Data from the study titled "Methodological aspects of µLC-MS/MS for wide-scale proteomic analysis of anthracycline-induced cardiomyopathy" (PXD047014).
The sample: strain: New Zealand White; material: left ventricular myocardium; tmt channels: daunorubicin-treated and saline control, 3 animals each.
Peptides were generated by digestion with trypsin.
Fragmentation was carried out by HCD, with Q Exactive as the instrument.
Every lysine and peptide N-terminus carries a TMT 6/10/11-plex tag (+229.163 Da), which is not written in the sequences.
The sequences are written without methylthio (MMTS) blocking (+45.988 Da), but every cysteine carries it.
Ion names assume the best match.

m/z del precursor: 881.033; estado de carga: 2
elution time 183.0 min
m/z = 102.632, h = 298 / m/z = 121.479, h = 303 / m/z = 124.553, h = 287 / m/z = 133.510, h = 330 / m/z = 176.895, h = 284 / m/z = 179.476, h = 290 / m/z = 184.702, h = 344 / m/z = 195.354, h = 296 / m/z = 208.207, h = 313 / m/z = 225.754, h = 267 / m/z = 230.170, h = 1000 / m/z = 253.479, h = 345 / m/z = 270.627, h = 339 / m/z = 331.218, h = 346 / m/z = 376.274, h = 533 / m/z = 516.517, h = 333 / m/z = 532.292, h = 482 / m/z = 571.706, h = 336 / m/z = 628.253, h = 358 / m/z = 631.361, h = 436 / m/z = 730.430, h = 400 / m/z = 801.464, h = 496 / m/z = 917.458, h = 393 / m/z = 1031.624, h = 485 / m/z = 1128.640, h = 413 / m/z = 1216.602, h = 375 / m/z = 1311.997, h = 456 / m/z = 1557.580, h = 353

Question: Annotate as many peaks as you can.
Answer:
intact tag: 230.170
y1: 376.274
b6: 801.464
y8: 1031.624
b3: 532.292
b4: 631.361
b9: 1128.640
b5: 730.430
b1: 331.218

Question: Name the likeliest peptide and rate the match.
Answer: TNSVVAVDLAVSK
Est. probability: 99%
Alternative assignments: none in contention

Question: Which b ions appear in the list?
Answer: b1, b3, b4, b5, b6 and b9.

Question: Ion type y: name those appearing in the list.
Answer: y1 and y8.

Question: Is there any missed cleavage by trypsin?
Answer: No, none.